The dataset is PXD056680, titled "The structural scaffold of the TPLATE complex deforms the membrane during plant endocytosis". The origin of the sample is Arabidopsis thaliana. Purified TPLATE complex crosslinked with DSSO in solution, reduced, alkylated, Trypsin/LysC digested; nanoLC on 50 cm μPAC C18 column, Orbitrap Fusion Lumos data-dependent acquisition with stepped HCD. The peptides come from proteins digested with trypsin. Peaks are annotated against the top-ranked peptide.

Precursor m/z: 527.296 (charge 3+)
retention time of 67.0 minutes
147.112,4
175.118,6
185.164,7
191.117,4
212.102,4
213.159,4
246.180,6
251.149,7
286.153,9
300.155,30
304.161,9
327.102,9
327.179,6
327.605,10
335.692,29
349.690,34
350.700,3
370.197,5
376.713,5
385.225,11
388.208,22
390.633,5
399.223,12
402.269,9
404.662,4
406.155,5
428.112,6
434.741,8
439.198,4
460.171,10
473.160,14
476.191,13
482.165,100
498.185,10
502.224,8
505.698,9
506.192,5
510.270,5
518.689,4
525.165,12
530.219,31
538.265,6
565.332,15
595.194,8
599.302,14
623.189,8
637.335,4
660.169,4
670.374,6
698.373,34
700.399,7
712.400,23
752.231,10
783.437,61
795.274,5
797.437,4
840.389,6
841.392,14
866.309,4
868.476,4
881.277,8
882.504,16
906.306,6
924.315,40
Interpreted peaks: y(1) = 147.112; y(2) = 246.180; y(4) = 402.269; y(5) = 565.332; y(6) = 712.400; y(7) = 783.437; y(8) = 882.504; b(2) = 251.149; b(3) = 388.208; b(5) = 599.302; b(5)++ = 300.155; b(6) = 698.373; b(6)++ = 349.690; b(7) = 797.437; b(7)++ = 399.223; b(8) = 868.476; b(8)++ = 434.741; b(3)-H2O = 370.197; a(6) = 670.374; AFYG internal = 439.198
Peptide call: LHHPNVVAFYGVVK
Confidence: 0.99
Elemental formula: C76H114N20O17
Theoretical neutral mass: 1578.8671 Da
Matched intensity: 39%
Backbone bonds with an ion: 10 of 13
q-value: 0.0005